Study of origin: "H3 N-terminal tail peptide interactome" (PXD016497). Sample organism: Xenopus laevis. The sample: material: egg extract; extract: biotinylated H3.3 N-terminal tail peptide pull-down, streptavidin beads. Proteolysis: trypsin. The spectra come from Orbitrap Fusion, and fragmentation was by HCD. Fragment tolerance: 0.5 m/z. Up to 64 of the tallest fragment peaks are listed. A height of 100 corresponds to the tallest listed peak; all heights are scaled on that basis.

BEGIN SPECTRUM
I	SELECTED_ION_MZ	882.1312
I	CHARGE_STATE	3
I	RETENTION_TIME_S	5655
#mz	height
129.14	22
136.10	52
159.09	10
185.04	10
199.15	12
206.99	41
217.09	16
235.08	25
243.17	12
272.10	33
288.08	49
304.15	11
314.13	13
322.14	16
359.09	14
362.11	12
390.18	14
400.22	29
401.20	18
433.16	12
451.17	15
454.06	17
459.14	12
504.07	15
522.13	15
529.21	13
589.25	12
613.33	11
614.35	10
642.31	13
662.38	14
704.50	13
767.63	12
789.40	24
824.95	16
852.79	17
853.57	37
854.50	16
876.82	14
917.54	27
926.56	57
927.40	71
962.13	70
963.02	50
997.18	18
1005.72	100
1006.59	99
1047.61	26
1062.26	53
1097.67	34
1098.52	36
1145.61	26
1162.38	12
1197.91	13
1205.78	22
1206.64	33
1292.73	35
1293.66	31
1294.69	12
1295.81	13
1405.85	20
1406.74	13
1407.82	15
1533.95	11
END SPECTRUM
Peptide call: AYSEALSAFGNGALFVEKFIEKPR
Certainty: 0.99
PTMs: none
Calculated mass: 2643.3697 Da
Precursor error: +0.8 ppm
Matched intensity: 55%
Observed mass: 2643.372 Da
Peak labels: 272.10 y2, 400.22 y3, 529.21 y4, 642.31 y5, 789.40 y6, 917.54 y7, 459.14 y7 2+, 1145.61 y9, 1292.73 y10, 1405.85 y11, 1533.95 y13, 767.63 y13 2+, 824.95 y14 2+, 926.56 y16 2+, 962.13 y17 2+, 1005.72 y18 2+, 1062.26 y19 2+, 1097.67 y20 2+, 1162.38 y21 2+, 1205.78 y22 2+, 235.08 b2, 322.14 b3, 451.17 b4, 522.13 b5, 217.09 b2-H2O, 304.15 b3-H2O, 433.16 b4-H2O, 504.07 b5-H2O, 206.99 a2, 136.10 Y immonium, 1293.66 y10 isotope, 1406.74 y11 isotope